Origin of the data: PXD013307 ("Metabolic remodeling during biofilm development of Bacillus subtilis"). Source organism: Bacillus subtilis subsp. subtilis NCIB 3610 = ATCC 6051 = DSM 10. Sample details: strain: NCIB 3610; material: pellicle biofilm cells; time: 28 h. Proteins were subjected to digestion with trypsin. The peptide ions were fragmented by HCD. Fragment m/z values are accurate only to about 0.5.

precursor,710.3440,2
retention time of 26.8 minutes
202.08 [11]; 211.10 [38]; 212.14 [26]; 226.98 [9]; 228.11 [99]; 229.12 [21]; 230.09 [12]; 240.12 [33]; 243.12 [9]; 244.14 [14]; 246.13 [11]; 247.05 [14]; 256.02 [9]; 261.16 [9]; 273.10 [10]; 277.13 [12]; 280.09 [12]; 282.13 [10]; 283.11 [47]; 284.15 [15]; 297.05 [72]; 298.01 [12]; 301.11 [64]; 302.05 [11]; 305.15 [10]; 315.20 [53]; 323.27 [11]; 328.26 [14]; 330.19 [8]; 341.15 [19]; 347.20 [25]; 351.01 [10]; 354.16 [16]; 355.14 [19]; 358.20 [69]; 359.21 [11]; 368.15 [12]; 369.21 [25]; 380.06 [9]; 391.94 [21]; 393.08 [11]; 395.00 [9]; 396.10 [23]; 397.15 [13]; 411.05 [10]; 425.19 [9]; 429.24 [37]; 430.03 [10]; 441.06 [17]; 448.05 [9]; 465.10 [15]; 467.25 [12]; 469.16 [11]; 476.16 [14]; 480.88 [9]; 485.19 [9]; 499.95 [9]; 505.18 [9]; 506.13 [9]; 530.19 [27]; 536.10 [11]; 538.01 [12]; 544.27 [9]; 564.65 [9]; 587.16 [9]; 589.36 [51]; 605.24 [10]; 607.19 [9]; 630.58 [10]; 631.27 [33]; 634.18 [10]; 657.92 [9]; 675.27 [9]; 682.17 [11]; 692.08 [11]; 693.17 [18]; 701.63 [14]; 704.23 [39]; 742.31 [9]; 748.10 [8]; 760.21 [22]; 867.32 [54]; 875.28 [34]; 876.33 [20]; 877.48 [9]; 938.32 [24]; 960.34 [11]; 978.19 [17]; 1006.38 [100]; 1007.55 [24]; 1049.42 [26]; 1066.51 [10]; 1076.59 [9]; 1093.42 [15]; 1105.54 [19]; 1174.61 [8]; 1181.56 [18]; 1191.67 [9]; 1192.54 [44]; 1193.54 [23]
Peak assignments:
* 301.11 = y3 +PGK
* 358.20 = y4 +G
* 429.24 = y5 +A
* 530.19 = y6 +T
* 631.27 = y7 +T
* 875.28 = y9 +DE
* 1006.38 = y10 +M
* 1105.54 = y11 +V
* 1192.54 = y12 +S
* 228.11 = b2 +IN
* 315.20 = b3 +S
* 283.11 = y3-H2O
* 341.15 = y4-NH3
* 742.31 = y8-H2O
* 211.10 = b2-NH3
* 297.05 = b3-H2O
* 396.10 = b4-H2O
* 359.21 = y4 13C
* 876.33 = y9 13C
* 1007.55 = y10 13C
* 1193.54 = y12 13C
Rank 1: INSVMDETTAGPGK
ID confidence: 99%
Calculated mass: 1418.6711 Da | Error: +1.6 ppm | Explained intensity: 44% | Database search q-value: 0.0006 | Source protein: Putative dipeptidase YtjP (ytjP, O34944) | Species: Bacillus subtilis | Measured neutral mass: 1418.673 Da | Residues whose order the peaks leave open: I1-N2, D6-E7, P12-K14